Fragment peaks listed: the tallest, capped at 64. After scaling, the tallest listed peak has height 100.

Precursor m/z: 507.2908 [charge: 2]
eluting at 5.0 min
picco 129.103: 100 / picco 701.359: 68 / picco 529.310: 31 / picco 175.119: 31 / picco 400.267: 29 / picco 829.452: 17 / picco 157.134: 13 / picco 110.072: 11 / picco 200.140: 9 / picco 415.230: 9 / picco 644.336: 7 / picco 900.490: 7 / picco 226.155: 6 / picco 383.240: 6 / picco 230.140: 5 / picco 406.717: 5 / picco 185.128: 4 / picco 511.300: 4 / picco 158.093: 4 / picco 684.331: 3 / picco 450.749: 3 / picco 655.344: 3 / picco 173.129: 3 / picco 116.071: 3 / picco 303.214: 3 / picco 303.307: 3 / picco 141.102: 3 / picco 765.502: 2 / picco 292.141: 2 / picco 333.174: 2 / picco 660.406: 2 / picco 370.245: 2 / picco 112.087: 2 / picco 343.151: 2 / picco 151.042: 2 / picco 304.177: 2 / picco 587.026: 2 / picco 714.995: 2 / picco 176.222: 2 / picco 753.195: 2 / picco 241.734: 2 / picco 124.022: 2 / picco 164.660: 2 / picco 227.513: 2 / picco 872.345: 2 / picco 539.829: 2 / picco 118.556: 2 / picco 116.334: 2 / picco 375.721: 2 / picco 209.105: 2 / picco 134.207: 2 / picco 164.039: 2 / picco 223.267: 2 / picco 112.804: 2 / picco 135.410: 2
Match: LAKGDEPKR - 99%
Elemental formula: C43H76N14O14; Calculated monoisotopic mass: 1012.5665 Da; Precursor mass error: +0.5 ppm; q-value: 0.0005; Observed mass: 1012.567 Da; Residues the ladder does not order: none
Fragment ions:
175.119: y1
303.214: y2
400.267: y3
529.310: y4
644.336: y5
701.359: y6
829.452: y7
415.230: y7(2+)
900.490: y8
450.749: y8(2+)
185.128: b2
370.245: b4
158.093: y1-NH3
383.240: y3-NH3
511.300: y4-H2O
684.331: y6-NH3
406.717: y7-NH3(2+)
157.134: a2
200.140: internal-AK
226.155: internal-PK
112.087: immonium R-NH3

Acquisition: Taxonomy: Mus musculus. Experimental condition: strain: C57BL/6J; material: isolated lung alveolar type 2 cells; genotype: wild type (WT/CreERT). The peptides come from proteins digested with trypsin. Spectra were acquired by HCD fragmentation; the instrument was Q Exactive HF.